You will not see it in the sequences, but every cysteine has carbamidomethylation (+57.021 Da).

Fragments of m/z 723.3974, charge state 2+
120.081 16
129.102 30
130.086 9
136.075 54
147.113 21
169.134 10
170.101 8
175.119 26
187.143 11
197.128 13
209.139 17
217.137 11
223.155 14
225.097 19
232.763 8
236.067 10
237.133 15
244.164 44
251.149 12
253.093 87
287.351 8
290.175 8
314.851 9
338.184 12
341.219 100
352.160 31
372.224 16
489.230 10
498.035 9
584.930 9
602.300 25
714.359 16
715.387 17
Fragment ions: y1-H2O+ (129.102), y1-NH3+ (130.086), Imm-Y (136.075), y1+ (147.113), internal HV-CO (209.139), internal HL-CO (223.155), a2+ (225.097), internal HV (237.133), y2+ (244.164), internal HL (251.149), b2+ (253.093), y3+ (341.219), b3+ (352.160), b4+ (489.230), b5+ (602.300), b6+ (715.387)
Plausible peptides: {"DHVHLLINYPPK": "confident, 99%"}
Modifications: none | Mass error: -1.7 ppm | Explained intensity: 72% | Precursor neutral mass: 1444.780 Da | Order taken from the database: D1-H2, I7-Y9

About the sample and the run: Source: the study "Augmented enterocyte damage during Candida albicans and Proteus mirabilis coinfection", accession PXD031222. The study's record names Candida albicans and Proteus mirabilis HI4320. Sample conditions: strain: HI4320; medium: KBM cell culture medium; treatment: none (unconditioned medium); time: 5 h. Proteolysis: trypsin. Measurements were performed with Q Exactive HF as the instrument.